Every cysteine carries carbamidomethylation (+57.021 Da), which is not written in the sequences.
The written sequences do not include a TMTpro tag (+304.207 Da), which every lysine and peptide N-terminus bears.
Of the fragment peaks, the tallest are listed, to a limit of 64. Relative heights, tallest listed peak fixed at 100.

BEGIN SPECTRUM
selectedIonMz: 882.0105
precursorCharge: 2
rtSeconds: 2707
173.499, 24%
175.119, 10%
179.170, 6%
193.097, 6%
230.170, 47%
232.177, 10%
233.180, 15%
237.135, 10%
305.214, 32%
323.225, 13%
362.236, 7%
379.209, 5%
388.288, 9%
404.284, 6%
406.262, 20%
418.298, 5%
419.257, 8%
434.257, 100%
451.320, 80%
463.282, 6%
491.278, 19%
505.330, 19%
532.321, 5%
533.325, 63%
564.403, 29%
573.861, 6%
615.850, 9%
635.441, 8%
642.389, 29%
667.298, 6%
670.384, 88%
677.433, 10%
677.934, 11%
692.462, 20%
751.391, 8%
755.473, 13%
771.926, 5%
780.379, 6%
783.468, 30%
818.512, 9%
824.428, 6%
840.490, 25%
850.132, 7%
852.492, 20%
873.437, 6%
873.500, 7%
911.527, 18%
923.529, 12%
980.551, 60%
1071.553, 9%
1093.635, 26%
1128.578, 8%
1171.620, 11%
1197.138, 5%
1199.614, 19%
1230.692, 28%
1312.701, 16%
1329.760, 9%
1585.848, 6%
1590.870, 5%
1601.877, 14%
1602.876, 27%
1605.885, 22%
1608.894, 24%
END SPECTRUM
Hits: {"EVHLGACGALK": "99%"}
Intensity explained: 68%
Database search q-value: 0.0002
Source protein: Catenin delta 1 (Ctnnd1, A0ABK0LIE1)
Protein's organism: Rattus norvegicus
Fragment ions: b1 (434.257) | b3 (670.384) | y1 (451.320) | b2 (533.325) | y7 (980.551) | cleaved tag (305.214) | b4 (783.468) | y2 (564.403) | a3 (642.389) | y9 (1230.692) | y8 (1093.635) | b5 (840.490) | y5 (852.492) | y4 (692.462) | a1 (406.262) | b9 (1199.614) | a2 (505.330) | b6 (911.527) | b10 (1312.701) | a4 (755.473) | y6 (923.529) | a9 (1171.620) | internal VH (237.135) | b7 (1071.553) | y10 (1329.760) | y9^2+ (615.850) | b8 (1128.578) | y3 (635.441) | precursor-NH3^2+ (873.500) | internal HLGA (379.209)

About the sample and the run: The biological source of the sample is Rattus norvegicus. Experimental condition: material: whole brain. Cleavage enzyme: trypsin. Tandem mass spectra were obtained on Orbitrap Fusion by means of HCD fragmentation.